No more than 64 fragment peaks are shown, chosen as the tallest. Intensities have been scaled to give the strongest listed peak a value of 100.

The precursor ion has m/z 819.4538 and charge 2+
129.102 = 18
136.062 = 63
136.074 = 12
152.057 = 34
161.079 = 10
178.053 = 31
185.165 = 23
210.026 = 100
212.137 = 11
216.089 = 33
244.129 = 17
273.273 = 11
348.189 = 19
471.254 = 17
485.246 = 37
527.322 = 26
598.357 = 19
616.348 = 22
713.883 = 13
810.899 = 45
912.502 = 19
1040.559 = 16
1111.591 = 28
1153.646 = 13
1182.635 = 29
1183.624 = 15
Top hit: LVDKAAQSNLIHSNK [99%]
PTMs: none | Chemical formula: C70H120N22O23 | Share of listed intensity explained: 39% | Bonds covered: 7 of 14 | Protein's organism: Staphylococcus aureus | Residues the ladder does not order: L1-K4, S8-L10, S13-K15
Marked peaks:
y1-H2O	129.102
a2	185.165
y2-NH3	244.129
y3	348.189
y4	485.246
b5	527.322
b6	598.357
y8	912.502
b10	1040.559
y10	1111.591
b11	1153.646
y11	1182.635

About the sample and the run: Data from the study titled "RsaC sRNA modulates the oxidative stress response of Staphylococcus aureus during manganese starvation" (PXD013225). Source species: Staphylococcus aureus. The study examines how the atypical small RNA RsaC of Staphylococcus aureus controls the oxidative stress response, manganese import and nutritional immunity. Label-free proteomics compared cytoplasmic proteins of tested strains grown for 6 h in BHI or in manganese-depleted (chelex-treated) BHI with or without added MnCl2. Conditions of this sample: material: cytoplasmic proteins; method: label-free nanoLC-MS/MS. Digest: trypsin.